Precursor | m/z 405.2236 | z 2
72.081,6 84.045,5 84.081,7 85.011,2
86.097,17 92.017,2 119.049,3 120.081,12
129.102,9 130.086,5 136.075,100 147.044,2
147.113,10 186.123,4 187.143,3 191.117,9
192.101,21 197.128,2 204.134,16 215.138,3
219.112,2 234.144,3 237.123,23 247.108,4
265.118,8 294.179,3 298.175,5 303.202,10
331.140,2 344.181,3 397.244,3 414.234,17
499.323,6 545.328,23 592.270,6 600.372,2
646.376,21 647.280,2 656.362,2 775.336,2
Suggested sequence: YTLT(fo)VGK
Assignment confidence: 0.90
Modifications: formylation on T4
Calculated mass: 808.4331 Da
Precursor mass error: -0.5 ppm
Intensity explained: 75%
From protein: PKD domain containing protein (Fjoh_1123, A5FKW5)
Residues: 917-923
Labelled peaks: 136.075 [immonium Y]; 545.328 [y5+]; 237.123 [a2+]; 646.376 [y6+]; 414.234 [y4-H2O+]; 86.097 [immonium L/I]; 204.134 [y2+]; 303.202 [y3+]; 147.113 [y1+]; 129.102 [y1-H2O+]; 265.118 [b2+]; 84.081 [immonium K-NH3]; 72.081 [immonium V]; 130.086 [y1-NH3+]; 186.123 [y2-H2O+]; 247.108 [b2-H2O+]; 187.143 [int TL-CO]; 344.181 [int TLT(fo)]; 215.138 [int TL]; 197.128 [int TL-H2O]

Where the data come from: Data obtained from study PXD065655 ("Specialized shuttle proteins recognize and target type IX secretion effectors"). The analysed material came from Flavobacterium johnsoniae. Sample conditions: strain: CJ1827 (streptomycin-resistant derivative of ATCC 17061); material: cell lysate; medium: Casitone Yeast Extract (CYE); extract: anti-GFP co-immunoprecipitation after DSSO cross-linking. enzyme=trypsin. MS/MS acquired on Q Exactive Plus. Note that fragments of known charge are reported as if singly charged.